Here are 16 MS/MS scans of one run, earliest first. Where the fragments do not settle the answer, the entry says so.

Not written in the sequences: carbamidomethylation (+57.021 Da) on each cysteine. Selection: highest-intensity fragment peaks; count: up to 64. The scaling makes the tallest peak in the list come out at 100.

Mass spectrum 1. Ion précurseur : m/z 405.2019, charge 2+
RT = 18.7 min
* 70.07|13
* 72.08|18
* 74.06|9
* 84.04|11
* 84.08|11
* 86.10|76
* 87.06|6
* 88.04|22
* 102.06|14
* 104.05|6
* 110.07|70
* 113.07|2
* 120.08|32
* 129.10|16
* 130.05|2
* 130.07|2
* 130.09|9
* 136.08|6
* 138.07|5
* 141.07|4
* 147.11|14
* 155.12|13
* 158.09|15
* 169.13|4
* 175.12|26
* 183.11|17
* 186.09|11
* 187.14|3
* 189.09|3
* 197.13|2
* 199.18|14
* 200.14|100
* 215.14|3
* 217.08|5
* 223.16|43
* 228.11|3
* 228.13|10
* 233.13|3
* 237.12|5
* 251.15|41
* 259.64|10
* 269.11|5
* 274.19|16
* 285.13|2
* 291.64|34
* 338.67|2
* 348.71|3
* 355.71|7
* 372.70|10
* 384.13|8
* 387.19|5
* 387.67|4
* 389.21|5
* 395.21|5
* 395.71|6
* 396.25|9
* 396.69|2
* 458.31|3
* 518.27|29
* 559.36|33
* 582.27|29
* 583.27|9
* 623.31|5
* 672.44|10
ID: NASFDVR as its M+1 isotope
Assignment confidence: about even, 40%
Neutral mass: 808.389 Da (M+1 peak)
Marked peaks: 72.08 imm. V, 87.06 a1, 88.04 imm. D, 120.08 imm. F, 158.09 a2, 175.12 y1, 186.09 b2, 259.64 y4-H2O++, 274.19 y2, 389.21 y3, 518.27 y4-H2O, 623.31 y5

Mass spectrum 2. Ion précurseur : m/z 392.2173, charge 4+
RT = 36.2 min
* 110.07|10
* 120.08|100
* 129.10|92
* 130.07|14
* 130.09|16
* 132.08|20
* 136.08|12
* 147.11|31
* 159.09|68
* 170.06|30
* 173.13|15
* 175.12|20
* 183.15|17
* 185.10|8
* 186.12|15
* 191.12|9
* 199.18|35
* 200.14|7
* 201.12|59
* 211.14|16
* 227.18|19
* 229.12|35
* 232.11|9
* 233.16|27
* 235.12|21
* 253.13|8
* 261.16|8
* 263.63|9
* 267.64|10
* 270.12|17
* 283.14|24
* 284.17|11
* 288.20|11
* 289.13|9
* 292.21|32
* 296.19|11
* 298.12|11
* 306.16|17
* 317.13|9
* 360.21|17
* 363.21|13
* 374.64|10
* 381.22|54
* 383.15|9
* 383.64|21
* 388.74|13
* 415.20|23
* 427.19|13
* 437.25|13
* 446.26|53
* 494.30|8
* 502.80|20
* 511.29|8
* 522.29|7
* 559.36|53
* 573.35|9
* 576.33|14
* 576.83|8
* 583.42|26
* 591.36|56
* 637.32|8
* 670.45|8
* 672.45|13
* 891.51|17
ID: VEWFLN(+0.98)GKPLPHK
Assignment confidence: almost certain, 99%
Error: -0.1 ppm
Explained intensity: 58%
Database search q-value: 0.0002
Neutral mass: 1564.840 Da
Marked peaks: 110.07 imm. H, 120.08 imm. F, 129.10 y1-H2O, 130.09 y1-NH3, 147.11 y1, 159.09 imm. W, 183.15 int PL-CO, 186.12 int GK, 191.12 y3++, 201.12 a2, 211.14 int PL, 229.12 b2, 233.16 int FL-CO, 235.12 int PH, 261.16 int FL, 284.17 y2, 296.19 y5++, 363.21 y3-H2O, 381.22 y3, 388.74 y7++, 415.20 b3, 446.26 y8++, 502.80 y9++, 576.33 y10++, 591.36 y5, 891.51 y8

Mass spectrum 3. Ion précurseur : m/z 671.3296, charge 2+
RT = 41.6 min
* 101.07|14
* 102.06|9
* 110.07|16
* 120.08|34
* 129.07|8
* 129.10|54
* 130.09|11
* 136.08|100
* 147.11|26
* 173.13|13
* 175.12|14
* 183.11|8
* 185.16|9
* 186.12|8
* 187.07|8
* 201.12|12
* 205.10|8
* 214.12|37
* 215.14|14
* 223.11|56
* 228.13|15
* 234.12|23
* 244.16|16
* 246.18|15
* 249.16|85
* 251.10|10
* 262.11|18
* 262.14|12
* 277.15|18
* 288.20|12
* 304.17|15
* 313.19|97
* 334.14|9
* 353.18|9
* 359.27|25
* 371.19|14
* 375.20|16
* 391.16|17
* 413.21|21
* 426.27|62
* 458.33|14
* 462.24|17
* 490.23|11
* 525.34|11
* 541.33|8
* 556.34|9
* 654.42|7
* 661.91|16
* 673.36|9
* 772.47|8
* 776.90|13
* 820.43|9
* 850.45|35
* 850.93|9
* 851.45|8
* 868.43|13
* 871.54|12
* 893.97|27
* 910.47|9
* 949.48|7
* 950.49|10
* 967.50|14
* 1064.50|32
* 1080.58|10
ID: YIDEFFIHEK as its M+1 isotope
Assignment confidence: highly likely, 85%
Explained intensity: 34%
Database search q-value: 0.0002
Neutral mass: 1340.645 Da (M+1 peak)
Marked peaks: 102.06 imm. E, 110.07 imm. H, 120.08 imm. F, 129.10 y1-H2O, 130.09 y1-NH3, 136.08 imm. Y, 147.11 y1, 249.16 a2, 277.15 b2, 413.21 y3, 673.36 y5, 820.43 y6, 949.48 y7, 950.49 y7 M+1, 1064.50 y8

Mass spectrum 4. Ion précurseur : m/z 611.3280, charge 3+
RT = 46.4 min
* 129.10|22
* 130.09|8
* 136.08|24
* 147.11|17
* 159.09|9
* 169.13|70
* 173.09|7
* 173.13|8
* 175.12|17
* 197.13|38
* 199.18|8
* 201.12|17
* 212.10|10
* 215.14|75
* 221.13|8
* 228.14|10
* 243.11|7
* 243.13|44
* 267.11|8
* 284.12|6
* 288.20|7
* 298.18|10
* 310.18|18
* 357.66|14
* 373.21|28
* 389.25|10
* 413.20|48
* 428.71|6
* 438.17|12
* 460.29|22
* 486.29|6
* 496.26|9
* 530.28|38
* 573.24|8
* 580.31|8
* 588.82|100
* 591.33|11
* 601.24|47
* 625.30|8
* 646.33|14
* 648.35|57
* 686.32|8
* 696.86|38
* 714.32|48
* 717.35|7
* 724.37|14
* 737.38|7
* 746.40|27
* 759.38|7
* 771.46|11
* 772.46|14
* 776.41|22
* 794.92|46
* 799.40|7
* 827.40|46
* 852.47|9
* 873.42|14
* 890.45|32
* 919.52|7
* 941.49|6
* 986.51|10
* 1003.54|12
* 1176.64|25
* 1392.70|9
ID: IEPVTDPNLKVEWYK as its M+1 isotope
Assignment confidence: almost certain, 99%
Explained intensity: 48%
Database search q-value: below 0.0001
Neutral mass: 1830.962 Da (M+1 peak)
Marked peaks: 129.10 y1-H2O, 130.09 y1-NH3, 136.08 imm. Y, 147.11 y1, 159.09 imm. W, 215.14 a2, 243.13 b2, 298.18 int PVT, 310.18 y2, 413.20 int PVTD, 496.26 y3, 530.28 y13+++, 580.31 y9-NH3++, 588.82 y9++, 625.30 y4, 646.33 y10++, 696.86 y11++, 724.37 y5, 737.38 y12-H2O++, 746.40 y12++, 794.92 y13++, 852.47 y6, 1176.64 y9, 1392.70 y11

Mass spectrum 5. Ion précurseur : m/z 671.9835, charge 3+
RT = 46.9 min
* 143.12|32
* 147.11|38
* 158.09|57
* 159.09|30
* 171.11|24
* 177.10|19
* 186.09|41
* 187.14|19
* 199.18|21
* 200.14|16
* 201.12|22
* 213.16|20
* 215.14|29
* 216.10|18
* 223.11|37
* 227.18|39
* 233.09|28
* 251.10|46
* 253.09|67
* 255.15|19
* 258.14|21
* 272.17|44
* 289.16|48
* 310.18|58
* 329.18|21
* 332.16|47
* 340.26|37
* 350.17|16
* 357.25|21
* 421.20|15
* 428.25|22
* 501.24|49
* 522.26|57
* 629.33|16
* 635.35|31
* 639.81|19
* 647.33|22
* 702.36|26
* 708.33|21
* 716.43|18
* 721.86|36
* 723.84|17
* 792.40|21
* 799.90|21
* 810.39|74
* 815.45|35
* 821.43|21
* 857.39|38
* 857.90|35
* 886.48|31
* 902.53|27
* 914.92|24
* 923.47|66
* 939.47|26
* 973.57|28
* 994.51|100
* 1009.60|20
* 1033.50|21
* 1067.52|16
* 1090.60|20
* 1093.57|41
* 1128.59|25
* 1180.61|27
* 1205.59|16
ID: NADN(+0.98)GVVEFQFYKPDNR
Assignment confidence: highly likely, 90%
Error: +2.9 ppm
Explained intensity: 17%
Neutral mass: 2012.929 Da
Marked peaks: 158.09 a2, 186.09 b2, 289.16 y2, 501.24 y4, 721.86 y11++, 792.40 y6, 799.90 y13++, 914.92 y15++, 939.47 y7, 1067.52 y8

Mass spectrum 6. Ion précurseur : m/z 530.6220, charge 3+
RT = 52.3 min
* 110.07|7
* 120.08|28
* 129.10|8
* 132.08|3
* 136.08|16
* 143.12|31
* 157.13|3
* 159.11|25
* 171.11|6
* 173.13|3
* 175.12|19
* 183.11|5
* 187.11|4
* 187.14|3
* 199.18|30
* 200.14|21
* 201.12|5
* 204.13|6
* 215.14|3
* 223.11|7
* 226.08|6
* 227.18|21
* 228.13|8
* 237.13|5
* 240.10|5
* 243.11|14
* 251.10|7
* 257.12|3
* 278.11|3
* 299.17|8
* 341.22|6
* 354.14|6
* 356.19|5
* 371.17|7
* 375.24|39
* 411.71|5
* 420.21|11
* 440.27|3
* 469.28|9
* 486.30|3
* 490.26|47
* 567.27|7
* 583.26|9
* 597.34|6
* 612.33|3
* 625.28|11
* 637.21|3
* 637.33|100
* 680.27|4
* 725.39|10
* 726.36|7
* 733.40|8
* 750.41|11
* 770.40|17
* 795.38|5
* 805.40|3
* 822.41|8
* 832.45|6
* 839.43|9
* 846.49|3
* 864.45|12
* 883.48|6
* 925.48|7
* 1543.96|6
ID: ILNQQQNIFDSLR as its M+1 isotope
Assignment confidence: almost certain, 99%
Explained intensity: 57%
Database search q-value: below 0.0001
Neutral mass: 1588.844 Da (M+1 peak)
Marked peaks: 120.08 imm. F, 173.13 int SL-CO, 175.12 y1, 183.11 int SL-H2O, 199.18 a2, 200.14 int LN-CO, 201.12 int SL, 227.18 b2, 228.13 int LN, 243.11 int NQ, 257.12 int QQ, 341.22 b3, 371.17 int NQQ, 375.24 y3, 469.28 b4, 490.26 y4, 597.34 b5, 637.33 y5, 725.39 b6, 750.41 y6, 822.41 b7-NH3, 864.45 y7

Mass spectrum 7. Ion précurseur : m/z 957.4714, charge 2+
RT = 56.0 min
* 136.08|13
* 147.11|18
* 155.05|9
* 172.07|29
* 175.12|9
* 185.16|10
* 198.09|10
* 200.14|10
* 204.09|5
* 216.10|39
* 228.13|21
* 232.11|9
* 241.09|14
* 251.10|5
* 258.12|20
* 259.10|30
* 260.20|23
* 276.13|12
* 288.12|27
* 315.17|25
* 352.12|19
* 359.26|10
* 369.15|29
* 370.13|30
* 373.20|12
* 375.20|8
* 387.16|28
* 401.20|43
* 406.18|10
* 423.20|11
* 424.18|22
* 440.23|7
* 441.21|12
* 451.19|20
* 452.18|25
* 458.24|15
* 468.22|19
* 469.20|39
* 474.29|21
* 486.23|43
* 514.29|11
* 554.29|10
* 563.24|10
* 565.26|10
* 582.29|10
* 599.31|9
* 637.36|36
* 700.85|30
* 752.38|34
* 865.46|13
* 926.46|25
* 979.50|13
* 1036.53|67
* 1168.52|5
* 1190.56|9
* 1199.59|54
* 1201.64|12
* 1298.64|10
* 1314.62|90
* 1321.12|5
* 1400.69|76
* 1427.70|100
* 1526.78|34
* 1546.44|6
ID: GNSQVIDYGNIDYDVIK as its M+1 isotope
Assignment confidence: almost certain, 99%
Explained intensity: 65%
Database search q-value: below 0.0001
Neutral mass: 1912.928 Da (M+1 peak)
Marked peaks: 136.08 imm. Y, 147.11 y1, 155.05 b2-NH3, 172.07 b2, 198.09 int SQ-H2O, 200.14 int QV-CO, 216.10 int SQ, 228.13 int QV, 241.09 b3-H2O, 259.10 b3, 260.20 y2, 315.17 int SQV, 359.26 y3, 369.15 b4-H2O, 370.13 b4-NH3, 387.16 b4, 458.24 a5, 468.22 b5-H2O, 469.20 b5-NH3, 474.29 y4, 486.23 b5, 582.29 b6-NH3, 599.31 b6, 637.36 y5, 752.38 y6, 865.46 y7, 979.50 y8, 1036.53 y9, 1199.59 y10, 1314.62 y11, 1427.70 y12, 1526.78 y13

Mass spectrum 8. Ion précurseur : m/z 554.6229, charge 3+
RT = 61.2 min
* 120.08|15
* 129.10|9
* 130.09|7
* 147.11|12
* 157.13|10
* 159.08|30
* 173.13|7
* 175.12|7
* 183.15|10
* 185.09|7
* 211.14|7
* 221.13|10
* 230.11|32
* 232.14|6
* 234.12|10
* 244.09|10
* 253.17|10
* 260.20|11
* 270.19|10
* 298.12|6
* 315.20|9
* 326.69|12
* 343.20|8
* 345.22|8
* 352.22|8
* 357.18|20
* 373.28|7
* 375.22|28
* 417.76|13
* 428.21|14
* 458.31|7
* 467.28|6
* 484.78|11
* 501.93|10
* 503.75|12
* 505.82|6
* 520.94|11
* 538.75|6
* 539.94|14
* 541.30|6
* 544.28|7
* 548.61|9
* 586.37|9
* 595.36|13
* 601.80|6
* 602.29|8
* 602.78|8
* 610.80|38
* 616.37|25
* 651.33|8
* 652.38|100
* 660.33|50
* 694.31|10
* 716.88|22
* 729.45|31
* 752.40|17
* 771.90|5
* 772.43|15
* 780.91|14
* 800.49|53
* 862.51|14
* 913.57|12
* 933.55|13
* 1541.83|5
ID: TGAIVDVPVGEQILGR with a calcium ion in place of two protons (+37.947 Da) (unlocalised)
Assignment confidence: highly likely, 90%
Neutral mass: 1660.847 Da
Marked peaks: 159.08 b2, 175.12 y1, 230.11 b3, 232.14 y2, 315.20 a4, 343.20 b4, 345.22 y3, 428.21 int GEQI, 458.31 y4, 484.78 y9++, 501.93 y14+++, 520.94 y15+++, 548.61 p-H2O+++, 586.37 y5, 601.80 y11-H2O++, 602.29 y11-NH3++, 610.80 y11++, 651.33 y12-H2O++, 660.33 y12++, 694.31 b7, 716.88 y13++, 752.40 y14++, 771.90 y15-H2O++, 772.43 y7, 780.91 y15++

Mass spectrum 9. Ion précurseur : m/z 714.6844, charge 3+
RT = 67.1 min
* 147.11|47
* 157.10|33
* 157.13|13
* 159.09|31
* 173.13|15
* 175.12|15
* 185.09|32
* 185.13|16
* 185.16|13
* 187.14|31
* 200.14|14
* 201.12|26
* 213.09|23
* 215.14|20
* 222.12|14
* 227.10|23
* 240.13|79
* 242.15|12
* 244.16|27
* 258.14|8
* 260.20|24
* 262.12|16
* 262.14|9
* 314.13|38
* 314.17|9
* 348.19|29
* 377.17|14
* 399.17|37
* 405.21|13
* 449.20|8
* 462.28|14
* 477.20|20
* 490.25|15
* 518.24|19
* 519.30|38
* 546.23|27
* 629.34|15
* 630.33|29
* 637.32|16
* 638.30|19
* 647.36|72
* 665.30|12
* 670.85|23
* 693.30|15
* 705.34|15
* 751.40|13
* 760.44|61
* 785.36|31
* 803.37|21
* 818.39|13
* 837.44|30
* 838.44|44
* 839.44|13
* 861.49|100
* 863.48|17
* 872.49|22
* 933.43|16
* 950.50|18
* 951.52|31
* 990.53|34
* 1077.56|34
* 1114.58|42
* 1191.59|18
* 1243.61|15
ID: EKPDWFFNSETIQCVLK as its M+1 isotope
Assignment confidence: almost certain, 99%
Explained intensity: 52%
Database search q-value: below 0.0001
Neutral mass: 2141.031 Da (M+1 peak)
Marked peaks: 147.11 y1, 159.09 imm. W, 185.09 int PD-CO, 187.14 int TI-CO, 213.09 int PD, 215.14 int TI, 227.10 b4-NH3++, 240.13 b2-H2O, 242.15 int IQ, 258.14 b2, 260.20 y2, 399.17 int PDW, 519.30 y4, 546.23 int PDWF, 630.33 y5-NH3, 647.36 y5, 693.30 int PDWFF, 760.44 y6, 785.36 b6-H2O, 803.37 b6, 861.49 y7, 990.53 y8, 1077.56 y9

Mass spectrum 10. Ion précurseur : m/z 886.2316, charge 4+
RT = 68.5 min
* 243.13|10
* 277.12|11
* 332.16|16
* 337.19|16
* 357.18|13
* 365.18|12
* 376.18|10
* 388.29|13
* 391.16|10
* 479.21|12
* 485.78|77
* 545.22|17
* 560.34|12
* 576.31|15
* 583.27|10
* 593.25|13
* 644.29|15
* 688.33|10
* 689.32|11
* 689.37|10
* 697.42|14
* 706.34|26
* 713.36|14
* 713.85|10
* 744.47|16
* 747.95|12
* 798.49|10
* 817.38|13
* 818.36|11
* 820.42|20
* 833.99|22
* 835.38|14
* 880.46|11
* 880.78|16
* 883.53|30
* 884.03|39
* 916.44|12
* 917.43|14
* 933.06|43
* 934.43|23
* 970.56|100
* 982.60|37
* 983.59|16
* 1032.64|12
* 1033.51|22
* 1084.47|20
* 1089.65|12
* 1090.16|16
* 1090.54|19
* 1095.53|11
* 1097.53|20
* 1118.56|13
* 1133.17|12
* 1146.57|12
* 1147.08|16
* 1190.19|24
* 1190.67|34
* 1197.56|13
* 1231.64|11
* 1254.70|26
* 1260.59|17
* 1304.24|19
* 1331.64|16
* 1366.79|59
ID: TTFENIEVVENSDVVVVATKPSIVPEALGDIKK as its M+1 isotope
Assignment confidence: almost certain, 98%
Explained intensity: 63%
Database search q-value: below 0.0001
Neutral mass: 3540.897 Da (M+1 peak)
Marked peaks: 243.13 int IE, 277.12 int FE, 332.16 b3-H2O, 357.18 int ENI, 388.29 y3, 391.16 int FEN, 479.21 b4, 485.78 y9++, 560.34 y5, 583.27 int PEALGD, 593.25 b5, 688.33 b6-H2O, 689.32 b6-NH3, 706.34 b6, 744.47 y7, 747.95 y14++, 817.38 b7-H2O, 818.36 b7-NH3, 833.99 y16++, 835.38 b7, 883.53 y17++, 884.03 y17++ M+1, 916.44 b8-H2O, 917.43 b8-NH3, 933.06 y18++, 970.56 y9, 982.60 y19++, 1033.51 b9, 1089.65 y21++, 1133.17 y22++, 1190.19 y23++, 1254.70 y24++, 1304.24 y25++, 1366.79 y13

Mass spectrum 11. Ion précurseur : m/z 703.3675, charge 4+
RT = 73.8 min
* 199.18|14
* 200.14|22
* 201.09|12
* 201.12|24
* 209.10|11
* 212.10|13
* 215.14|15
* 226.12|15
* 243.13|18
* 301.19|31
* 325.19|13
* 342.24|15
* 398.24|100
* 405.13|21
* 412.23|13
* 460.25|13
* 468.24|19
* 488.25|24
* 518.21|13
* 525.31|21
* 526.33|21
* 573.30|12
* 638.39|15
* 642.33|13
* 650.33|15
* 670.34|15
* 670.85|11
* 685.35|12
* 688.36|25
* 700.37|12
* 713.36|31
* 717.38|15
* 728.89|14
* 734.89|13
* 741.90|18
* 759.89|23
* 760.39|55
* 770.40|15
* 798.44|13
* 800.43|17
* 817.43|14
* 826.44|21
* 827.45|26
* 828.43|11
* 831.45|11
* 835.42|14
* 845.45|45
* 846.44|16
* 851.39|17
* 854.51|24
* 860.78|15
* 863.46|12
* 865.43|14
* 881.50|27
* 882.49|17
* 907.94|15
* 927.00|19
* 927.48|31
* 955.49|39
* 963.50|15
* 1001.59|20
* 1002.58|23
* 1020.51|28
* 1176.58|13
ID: IPHLYEGDLM(+15.99)KEEELLGWLLHQK as its M+3 isotope
Assignment confidence: about even, 55%
Neutral mass: 2809.441 Da (M+3 peak)
Marked peaks: 412.23 y3, 525.31 y4, 638.39 y5, 881.50 y7, 1020.51 b9-H2O

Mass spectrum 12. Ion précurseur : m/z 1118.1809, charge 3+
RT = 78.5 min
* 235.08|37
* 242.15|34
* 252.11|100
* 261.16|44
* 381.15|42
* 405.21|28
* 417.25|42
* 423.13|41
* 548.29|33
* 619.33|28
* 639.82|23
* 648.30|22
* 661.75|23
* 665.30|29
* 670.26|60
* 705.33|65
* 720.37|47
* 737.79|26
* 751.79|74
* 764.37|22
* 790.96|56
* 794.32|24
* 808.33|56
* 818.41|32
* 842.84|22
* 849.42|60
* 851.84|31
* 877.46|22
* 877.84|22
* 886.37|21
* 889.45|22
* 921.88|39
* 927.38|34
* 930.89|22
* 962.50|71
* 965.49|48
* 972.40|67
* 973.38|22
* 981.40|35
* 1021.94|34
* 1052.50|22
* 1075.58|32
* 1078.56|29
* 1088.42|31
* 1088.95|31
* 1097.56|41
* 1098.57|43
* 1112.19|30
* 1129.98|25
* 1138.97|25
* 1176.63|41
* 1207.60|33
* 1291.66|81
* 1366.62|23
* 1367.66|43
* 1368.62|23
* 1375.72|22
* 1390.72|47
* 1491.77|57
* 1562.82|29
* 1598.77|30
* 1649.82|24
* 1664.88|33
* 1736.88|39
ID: NHEGNIFDCHDYLSSATVDTLLETAMGVNK as its M+1 isotope
Assignment confidence: almost certain, 99%
Explained intensity: 64%
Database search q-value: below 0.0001
Neutral mass: 3351.521 Da (M+1 peak)
Marked peaks: 235.08 b2-NH3, 252.11 b2, 261.16 y2, 381.15 b3, 417.25 y4, 423.13 int FDC, 548.29 y5, 619.33 y6, 661.75 b11-NH3++, 665.30 b6, 670.26 b11++, 720.37 y7, 751.79 b12++, 808.33 b13++, 842.84 b14-H2O++, 849.42 y8, 851.84 b14++, 886.37 b15-H2O++, 921.88 b16-H2O++, 927.38 b8, 930.89 b16++, 962.50 y9, 972.40 b17-H2O++, 981.40 b17++, 1021.94 b18-H2O++, 1075.58 y10, 1112.19 p-NH3+++, 1129.98 b20-H2O++, 1138.97 b20++, 1176.63 y11, 1291.66 y12, 1390.72 y13, 1491.77 y14, 1562.82 y15, 1649.82 y16, 1736.88 y17

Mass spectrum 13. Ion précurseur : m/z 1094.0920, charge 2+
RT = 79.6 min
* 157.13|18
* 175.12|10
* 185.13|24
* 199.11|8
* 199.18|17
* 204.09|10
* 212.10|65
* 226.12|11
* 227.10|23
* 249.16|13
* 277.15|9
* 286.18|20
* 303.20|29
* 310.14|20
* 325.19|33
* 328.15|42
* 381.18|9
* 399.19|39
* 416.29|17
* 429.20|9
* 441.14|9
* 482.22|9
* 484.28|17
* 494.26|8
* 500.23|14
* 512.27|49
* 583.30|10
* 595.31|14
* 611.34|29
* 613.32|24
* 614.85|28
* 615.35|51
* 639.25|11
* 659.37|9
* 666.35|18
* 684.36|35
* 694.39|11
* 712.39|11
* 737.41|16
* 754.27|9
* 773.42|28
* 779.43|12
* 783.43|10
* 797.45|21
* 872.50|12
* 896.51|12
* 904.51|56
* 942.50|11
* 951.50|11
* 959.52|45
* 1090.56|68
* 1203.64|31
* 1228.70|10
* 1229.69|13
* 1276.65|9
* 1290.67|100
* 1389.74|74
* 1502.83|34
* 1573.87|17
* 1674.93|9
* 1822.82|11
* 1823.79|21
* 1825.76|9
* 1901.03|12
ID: AITPETAIVSIMSVNNEIGVK as its M+1 isotope
Assignment confidence: almost certain, 99%
Explained intensity: 63%
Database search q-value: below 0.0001
Neutral mass: 2186.169 Da (M+1 peak)
Marked peaks: 157.13 a2, 185.13 b2, 199.11 int TP, 227.10 int PE, 286.18 b3, 303.20 y3, 310.14 int TPE-H2O, 328.15 int TPE, 399.19 int PETA, 416.29 y4, 429.20 int TPET, 484.28 a5, 494.26 b5-H2O, 512.27 b5, 595.31 b6-H2O, 611.34 int PETAIV, 613.32 b6, 659.37 y6, 666.35 b7-H2O, 684.36 b7, 773.42 y7, 779.43 b8-H2O, 797.45 b8, 896.51 b9, 942.50 y9-NH3, 959.52 y9, 1090.56 y10, 1203.64 y11, 1290.67 y12, 1389.74 y13, 1502.83 y14, 1573.87 y15

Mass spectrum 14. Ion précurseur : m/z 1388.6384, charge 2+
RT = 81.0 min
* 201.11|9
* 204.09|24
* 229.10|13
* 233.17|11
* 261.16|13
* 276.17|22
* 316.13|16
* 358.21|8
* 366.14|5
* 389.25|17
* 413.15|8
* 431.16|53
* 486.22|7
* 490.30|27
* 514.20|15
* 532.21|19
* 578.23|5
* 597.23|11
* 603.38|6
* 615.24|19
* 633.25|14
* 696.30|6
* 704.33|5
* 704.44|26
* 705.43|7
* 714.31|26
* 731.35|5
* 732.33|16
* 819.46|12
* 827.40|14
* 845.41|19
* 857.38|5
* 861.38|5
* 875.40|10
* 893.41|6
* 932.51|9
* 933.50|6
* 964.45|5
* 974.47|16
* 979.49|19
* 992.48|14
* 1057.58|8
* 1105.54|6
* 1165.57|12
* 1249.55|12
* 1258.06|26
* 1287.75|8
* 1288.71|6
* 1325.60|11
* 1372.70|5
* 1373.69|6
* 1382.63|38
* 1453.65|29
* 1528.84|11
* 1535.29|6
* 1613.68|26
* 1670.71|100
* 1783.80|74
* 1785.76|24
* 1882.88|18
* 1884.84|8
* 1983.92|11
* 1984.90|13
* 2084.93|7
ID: LFPMSDTTVLGCAGCWCDTLTLTR as its M+1 isotope
Assignment confidence: almost certain, 99%
Explained intensity: 69%
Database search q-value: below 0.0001
Neutral mass: 2775.262 Da (M+1 peak)
Marked peaks: 201.11 int PM-CO, 229.10 int PM, 233.17 a2, 261.16 b2, 276.17 y2, 316.13 int PMS, 358.21 b3, 389.25 y3, 431.16 int PMSD, 490.30 y4, 532.21 int PMSDT, 603.38 y5, 633.25 int PMSDTT, 704.44 y6, 819.46 y7, 875.40 b8-H2O, 893.41 b8, 974.47 b9-H2O, 979.49 y8, 992.48 b9, 1105.54 b10, 1165.57 y9, 1249.55 y22-NH3++, 1258.06 y22++, 1325.60 y10, 1382.63 y11, 1453.65 y12, 1613.68 y13, 1670.71 y14, 1783.80 y15, 1882.88 y16, 1983.92 y17, 2084.93 y18

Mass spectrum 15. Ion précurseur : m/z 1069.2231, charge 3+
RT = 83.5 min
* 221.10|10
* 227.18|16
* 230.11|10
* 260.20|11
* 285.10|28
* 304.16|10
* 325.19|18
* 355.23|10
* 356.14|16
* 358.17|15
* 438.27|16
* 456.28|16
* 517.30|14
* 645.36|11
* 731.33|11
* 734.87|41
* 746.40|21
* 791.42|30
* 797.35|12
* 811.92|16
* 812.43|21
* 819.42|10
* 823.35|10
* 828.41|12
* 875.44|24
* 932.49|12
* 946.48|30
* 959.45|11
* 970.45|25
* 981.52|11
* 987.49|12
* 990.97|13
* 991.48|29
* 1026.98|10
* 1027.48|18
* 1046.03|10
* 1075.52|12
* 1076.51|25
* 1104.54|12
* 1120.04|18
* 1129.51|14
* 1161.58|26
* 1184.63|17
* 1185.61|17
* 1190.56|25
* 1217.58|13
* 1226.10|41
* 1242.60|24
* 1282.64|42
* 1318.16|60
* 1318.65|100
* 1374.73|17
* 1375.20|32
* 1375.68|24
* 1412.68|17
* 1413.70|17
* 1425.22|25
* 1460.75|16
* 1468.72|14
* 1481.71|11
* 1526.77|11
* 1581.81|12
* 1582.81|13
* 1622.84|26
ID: M(+15.99)HAAYIRPGGVALDLPLGLLDDIYEFAEK as its M+2 isotope
Assignment confidence: highly likely, 90%
Other candidates: ILQTLALENNMVIISTILERDENFEER as its M+2 isotope - less likely, 5%
The evidence is split between these peptides.
Explained intensity: 24%
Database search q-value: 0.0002
Neutral mass: 3204.647 Da (M+2 peak)
Marked peaks (top candidate): 221.10 b2-CH4SO, 285.10 b2, 356.14 b3, 734.87 b14++, 791.42 b15++, 811.92 y14++, 812.43 y14++ M+1, 981.52 b19++, 1129.51 y9, 1242.60 y10, 1412.68 y12, 1413.70 y12 M+1, 1468.72 b14, 1581.81 b15, 1582.81 b15 M+1, 1622.84 y14

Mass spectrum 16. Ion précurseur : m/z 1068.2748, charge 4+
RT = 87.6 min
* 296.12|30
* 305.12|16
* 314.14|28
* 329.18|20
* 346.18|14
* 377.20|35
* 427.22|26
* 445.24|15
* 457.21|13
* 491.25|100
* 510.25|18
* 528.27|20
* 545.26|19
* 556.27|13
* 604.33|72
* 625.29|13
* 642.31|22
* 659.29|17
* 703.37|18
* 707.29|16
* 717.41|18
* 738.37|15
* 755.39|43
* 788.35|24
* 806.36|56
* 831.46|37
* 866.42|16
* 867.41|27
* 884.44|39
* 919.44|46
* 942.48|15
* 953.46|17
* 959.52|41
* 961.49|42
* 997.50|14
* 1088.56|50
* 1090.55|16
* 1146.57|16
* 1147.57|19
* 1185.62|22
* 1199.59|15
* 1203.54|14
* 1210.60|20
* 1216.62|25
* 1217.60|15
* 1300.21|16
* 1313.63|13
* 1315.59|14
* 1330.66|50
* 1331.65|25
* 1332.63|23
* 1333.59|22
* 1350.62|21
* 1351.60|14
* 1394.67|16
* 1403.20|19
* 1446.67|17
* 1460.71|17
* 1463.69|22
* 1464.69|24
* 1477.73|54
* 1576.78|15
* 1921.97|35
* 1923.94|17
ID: VIDDDTFITNSELPSELTNIEPTFVFNQEQNIINTEK as its M+2 isotope
Assignment confidence: more likely than not, 80%
Other candidates: VIDDDTFITN(+0.98)SELPSELTNIEPTFVFNQEQNIINTEK as its M+1 isotope - less likely, 5%
Deamidation and a 13C precursor both add about 1 Da.
Neutral mass: 4269.070 Da (M+2 peak)
Marked peaks (top candidate): 296.12 int PSE-H2O, 314.14 int PSE, 329.18 int ITN, 346.18 int PTF, 377.20 y3, 445.24 int PTFV, 491.25 y4, 528.27 int PSELT, 604.33 y5, 642.31 int PSELTN, 659.29 b6, 717.41 y6, 788.35 b7-H2O, 806.36 b7, 831.46 y7, 919.44 b8, 942.48 y8-NH3, 959.52 y8, 961.49 y16++, 1088.56 y9, 1199.59 y10-NH3, 1216.62 y10, 1313.63 y11-NH3, 1330.66 y11, 1333.59 b12-NH3, 1350.62 b12, 1403.20 y24++, 1446.67 b13-NH3, 1460.71 y12-NH3, 1463.69 b13, 1464.69 b13 M+1, 1477.73 y12, 1921.97 y16

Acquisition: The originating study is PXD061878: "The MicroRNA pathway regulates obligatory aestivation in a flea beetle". Sampled organism(s): Psylliodes chrysocephalus. Sample conditions: material: whole body, adult females (pool of 4). Proteins were cut into peptides with trypsin. Precursors were fragmented using HCD; instrument: Q Exactive.